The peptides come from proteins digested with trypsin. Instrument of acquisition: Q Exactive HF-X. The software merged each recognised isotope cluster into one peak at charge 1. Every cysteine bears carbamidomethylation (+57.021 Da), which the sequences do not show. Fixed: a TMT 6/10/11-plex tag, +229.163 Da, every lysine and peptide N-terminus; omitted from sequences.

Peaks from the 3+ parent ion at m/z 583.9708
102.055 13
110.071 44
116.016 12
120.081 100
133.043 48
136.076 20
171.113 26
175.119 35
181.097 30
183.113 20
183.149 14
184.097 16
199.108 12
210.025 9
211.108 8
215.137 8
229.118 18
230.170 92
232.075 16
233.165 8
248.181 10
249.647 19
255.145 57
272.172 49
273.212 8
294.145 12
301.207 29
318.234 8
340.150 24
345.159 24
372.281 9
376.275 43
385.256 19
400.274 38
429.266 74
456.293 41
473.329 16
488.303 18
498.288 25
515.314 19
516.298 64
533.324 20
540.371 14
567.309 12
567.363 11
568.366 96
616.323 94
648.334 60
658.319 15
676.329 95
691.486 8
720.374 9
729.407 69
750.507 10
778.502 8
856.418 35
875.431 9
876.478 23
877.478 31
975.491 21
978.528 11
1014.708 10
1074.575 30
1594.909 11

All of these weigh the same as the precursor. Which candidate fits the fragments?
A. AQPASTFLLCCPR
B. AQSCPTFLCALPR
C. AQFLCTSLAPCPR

Option B. Count the b and y ions that match: 4 for A, 12 for B and 4 for C.

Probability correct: 99%
Assignments: y1 (175.119) | y2 (272.172) | y3 (385.256) | y4 (456.293) | y5 (616.323) | y6 (729.407) | y7 (876.478) | y9 (1074.575) | b1 (301.207) | b2 (429.266) | b3 (516.298) | b4 (676.329) | y2-NH3 (255.145) | b3-H2O (498.288) | b4-H2O (658.319) | b6-H2O (856.418) | a1 (273.212) | a3 (488.303) | a4 (648.334) | internal PT-CO (171.113) | internal PT-H2O (181.097) | internal PT (199.108) | internal CA (232.075) | internal LCA (345.159) | immonium F (120.081) | immonium C(cam) (133.043) | intact tag (230.170)